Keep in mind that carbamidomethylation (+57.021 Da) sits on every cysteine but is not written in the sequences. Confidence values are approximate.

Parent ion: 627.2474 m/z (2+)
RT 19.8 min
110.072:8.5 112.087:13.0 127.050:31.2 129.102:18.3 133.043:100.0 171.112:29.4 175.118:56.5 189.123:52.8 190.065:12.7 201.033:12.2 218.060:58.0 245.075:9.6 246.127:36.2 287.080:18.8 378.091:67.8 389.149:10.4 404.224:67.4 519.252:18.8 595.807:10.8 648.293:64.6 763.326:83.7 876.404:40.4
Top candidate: CGCLDEDTQR
ID confidence: confident
Also possible: nothing close
Molecular formula: C46H76N16O21S2
Theoretical neutral mass: 1252.4812 Da
Error: -0.8 ppm
Explained intensity: 73%
Backbone bonds with an ion: 7 of 9
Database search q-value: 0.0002
Measured neutral mass: 1252.480 Da
Ion assignments: [(112.087, "imm(R-NH3)"), (133.043, "a1"), (175.118, "y1"), (190.065, "a2"), (218.060, "b2"), (245.075, "int DE"), (378.091, "b3"), (389.149, "int CLD"), (404.224, "y3"), (519.252, "y4"), (648.293, "y5"), (763.326, "y6"), (876.404, "y7")]

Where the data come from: The sample was prepared from Homo sapiens. The sample: material: skin, hip. For digestion, trypsin was used. Recorded on LTQ Orbitrap Velos.